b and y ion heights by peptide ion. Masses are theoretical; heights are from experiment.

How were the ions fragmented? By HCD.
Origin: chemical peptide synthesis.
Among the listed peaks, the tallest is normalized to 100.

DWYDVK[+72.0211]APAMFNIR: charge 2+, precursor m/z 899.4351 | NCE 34
175.119 | 18 y1;
288.203 | 6 y2;
302.114 | 60 b2;
465.177 | 14 b3;
580.204 | 19 b4;
848.445 | 100 y7;
919.482 | 67 y8;
1119.598 | 61 y9;
1218.666 | 19 y10;
1333.693 | 27 y11;
1496.757 | 7 y12

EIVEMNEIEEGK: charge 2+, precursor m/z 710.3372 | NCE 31
147.113 | 15 y1;
204.134 | 42 y2;
243.134 | 100 b2;
333.177 | 25 y3;
342.202 | 9 b3;
462.219 | 58 y4;
471.245 | 6 b4;
539.740 | 3 y9++;
575.304 | 25 y5;
589.274 | 7 y10++;
602.285 | 2 b5;
704.346 | 17 y6;
716.328 | 2 b6;
818.389 | 45 y7;
845.371 | 4 b7;
949.430 | 42 y8;
958.455 | 1 b8;
1078.472 | 53 y9;
1177.541 | 42 y10;
1273.562 | 1 b11;
1290.625 | 1 y11

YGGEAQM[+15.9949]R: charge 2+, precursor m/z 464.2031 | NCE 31
175.119 | 25 y1;
221.092 | 51 b2;
261.129 | 3 y4++;
278.114 | 19 b3;
322.154 | 13 y2;
354.161 | 1 y6++;
382.671 | 2 y7++;
407.156 | 4 b4;
450.213 | 21 y3;
478.193 | 1 b5;
521.250 | 46 y4;
650.293 | 10 y5;
707.314 | 47 y6;
753.287 | 1 b7;
764.336 | 100 y7

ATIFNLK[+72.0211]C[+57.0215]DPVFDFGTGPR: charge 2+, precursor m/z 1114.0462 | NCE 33
173.092 | 4 b2;
175.119 | 3 y1;
272.172 | 3 y2;
286.176 | 5 b3;
329.193 | 6 y3;
430.241 | 3 y4;
433.245 | 3 b4;
487.262 | 10 y5;
547.287 | 4 b5;
634.331 | 40 y6;
660.372 | 7 b6;
749.358 | 12 y7;
860.488 | 2 b7;
896.426 | 13 y8;
995.495 | 3 y9;
1092.547 | 100 y10;
1207.574 | 23 y11

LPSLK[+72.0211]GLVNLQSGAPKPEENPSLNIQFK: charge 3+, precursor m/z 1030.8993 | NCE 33
147.113 | 72 y1;
211.144 | 86 b2;
268.166 | 31 y4++;
294.181 | 53 y2;
298.176 | 67 b3;
325.187 | 43 y5++;
411.260 | 16 b4;
422.240 | 37 y3;
535.324 | 17 y4;
611.376 | 23 b5;
649.367 | 18 y5;
668.398 | 28 b6;
946.536 | 56 y8;
992.510 | 21 y18++;
1155.608 | 23 y21++;
1240.661 | 100 y23++;
1340.719 | 25 y24++;
1415.717 | 77 y12;
1640.864 | 23 y14

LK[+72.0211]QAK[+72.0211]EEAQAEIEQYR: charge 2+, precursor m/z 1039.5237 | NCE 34
175.119 | 58 y1;
314.207 | 100 b2;
338.182 | 16 y2;
442.266 | 44 b3;
466.241 | 31 y3;
513.303 | 22 b4;
595.283 | 49 y4;
708.367 | 34 y5;
713.419 | 12 b5;
837.410 | 30 y6;
908.447 | 62 y7;
1036.506 | 44 y8;
1107.543 | 80 y9;
1236.585 | 64 y10;
1365.628 | 94 y11;
1565.744 | 60 y12;
1636.781 | 62 y13;
1764.840 | 25 y14

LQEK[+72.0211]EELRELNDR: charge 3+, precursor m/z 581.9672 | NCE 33
175.119 | 20 y1;
242.150 | 13 b2;
290.146 | 1 y2;
371.193 | 2 b3;
401.712 | 2 y6++;
404.189 | 2 y3;
415.201 | 1 b6++;
458.254 | 15 y7++;
517.273 | 4 y4;
522.775 | 8 y8++;
587.297 | 17 y9++;
646.315 | 3 y5;
687.355 | 28 y10++;
751.876 | 100 y11++;
785.391 | 2 b12++;
815.905 | 35 y12++;
915.501 | 1 y7